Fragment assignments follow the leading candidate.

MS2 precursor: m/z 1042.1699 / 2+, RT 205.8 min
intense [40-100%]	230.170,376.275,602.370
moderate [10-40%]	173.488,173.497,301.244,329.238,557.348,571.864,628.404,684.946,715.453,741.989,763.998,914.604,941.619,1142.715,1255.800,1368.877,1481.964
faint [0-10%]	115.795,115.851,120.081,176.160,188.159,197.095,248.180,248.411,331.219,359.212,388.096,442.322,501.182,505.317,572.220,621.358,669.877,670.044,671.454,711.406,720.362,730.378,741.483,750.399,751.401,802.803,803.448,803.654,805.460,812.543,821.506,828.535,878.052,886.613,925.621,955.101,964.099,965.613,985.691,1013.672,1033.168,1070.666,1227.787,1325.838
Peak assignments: 376.28 -> y1 +K[+229.1629] | 505.32 -> y2 +E | 602.37 -> y3 +P | 715.45 -> y4 +L | 828.54 -> y5 +L | 941.62 -> y6 +L | 1070.67 -> y7 +E | 764.00 -> y9^2 +K[+229.1629]V | 821.51 -> y10^2 +D | 878.05 -> y11^2 +L | 329.24 -> b1 +[+229.1629]-V | 442.32 -> b2 +L | 557.35 -> b3 +D | 914.60 -> b4 +K[+229.1629] | 1013.67 -> b5 +V | 1142.72 -> b6 +E | 571.86 -> b6^2 | 1255.80 -> b7 +L | 628.40 -> b7^2 | 1368.88 -> b8 +L | 684.95 -> b8^2 | 1481.96 -> b9 +L | 741.48 -> b9^2 | 301.24 -> a1 | 886.61 -> a4 | 1033.17 -> prec-H2O^2 | 230.17 -> tag ion
Possible sequences:
- [+229.1629]-VLDK[+229.1629]VELLLPEK[+229.1629], probability 99%
Mods: a TMT 6/10/11-plex tag on the N-terminus, a TMT 6/10/11-plex tag on K4 and a TMT 6/10/11-plex tag on K12
Calculated mass: 2082.3273 Da
Share of listed intensity explained: 70%
Protein: Mitochondrial pyruvate carrier (MPC2, A0A8D0Z006)
Protein's organism: Sus scrofa
Order taken from the database: none

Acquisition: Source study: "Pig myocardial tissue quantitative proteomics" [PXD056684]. Biological source: Sus scrofa domesticus. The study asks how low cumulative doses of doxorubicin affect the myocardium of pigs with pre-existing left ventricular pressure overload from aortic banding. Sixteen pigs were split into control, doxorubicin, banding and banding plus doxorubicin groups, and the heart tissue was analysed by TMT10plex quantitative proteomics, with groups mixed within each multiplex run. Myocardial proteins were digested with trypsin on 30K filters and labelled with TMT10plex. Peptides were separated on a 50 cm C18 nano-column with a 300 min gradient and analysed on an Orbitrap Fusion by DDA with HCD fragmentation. The sample was digested using trypsin. The peptide ions were fragmented by HCD; the mass spectrometer was Orbitrap Fusion.